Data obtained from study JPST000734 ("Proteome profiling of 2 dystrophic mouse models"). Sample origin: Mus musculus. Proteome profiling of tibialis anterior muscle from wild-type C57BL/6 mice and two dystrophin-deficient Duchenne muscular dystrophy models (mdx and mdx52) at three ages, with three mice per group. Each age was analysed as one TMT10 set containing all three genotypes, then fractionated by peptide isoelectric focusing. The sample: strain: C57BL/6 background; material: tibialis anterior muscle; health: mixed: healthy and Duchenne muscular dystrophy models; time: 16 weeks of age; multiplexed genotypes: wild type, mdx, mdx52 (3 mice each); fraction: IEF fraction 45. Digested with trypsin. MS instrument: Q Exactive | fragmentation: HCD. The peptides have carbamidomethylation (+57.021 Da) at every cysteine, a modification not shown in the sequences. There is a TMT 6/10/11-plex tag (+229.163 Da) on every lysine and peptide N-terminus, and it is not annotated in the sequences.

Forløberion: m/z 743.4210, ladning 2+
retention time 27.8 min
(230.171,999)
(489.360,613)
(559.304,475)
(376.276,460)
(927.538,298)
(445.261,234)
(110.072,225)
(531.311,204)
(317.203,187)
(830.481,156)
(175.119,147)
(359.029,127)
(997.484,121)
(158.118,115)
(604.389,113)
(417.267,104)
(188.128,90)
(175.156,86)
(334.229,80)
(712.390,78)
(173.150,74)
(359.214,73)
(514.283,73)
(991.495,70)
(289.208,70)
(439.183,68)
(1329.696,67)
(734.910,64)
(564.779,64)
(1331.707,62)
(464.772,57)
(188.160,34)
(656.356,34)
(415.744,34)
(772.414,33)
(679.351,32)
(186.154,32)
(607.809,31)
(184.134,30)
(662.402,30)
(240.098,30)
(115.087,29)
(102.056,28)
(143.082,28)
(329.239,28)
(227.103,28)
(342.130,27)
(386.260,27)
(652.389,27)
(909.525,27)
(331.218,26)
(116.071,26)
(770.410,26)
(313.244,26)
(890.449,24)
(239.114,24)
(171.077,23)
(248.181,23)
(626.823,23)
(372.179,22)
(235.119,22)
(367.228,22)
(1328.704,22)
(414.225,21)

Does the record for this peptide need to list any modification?
No modification to report.

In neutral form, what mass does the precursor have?
1484.827 Da, where the mass equals 2 times (m/z − 1.00728).

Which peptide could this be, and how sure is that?
SQNPPEDIK
Probability correct: 0.99

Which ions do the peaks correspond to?
imm(E) = 102.056 | int PE = 227.103 | whole tag = 230.171 | a1 = 289.208 | b1 = 317.203 | int PED = 342.130 | y1 = 376.276 | y5++ = 415.744 | a2 = 417.267 | int PPED = 439.183 | b2 = 445.261 | y2 = 489.360 | a3 = 531.311 | b3 = 559.304 | y3 = 604.389 | b4 = 656.356 | precursor-NH3++ = 734.910 | y5 = 830.481 | y6-H2O = 909.525 | y6 = 927.538 | b7 = 997.484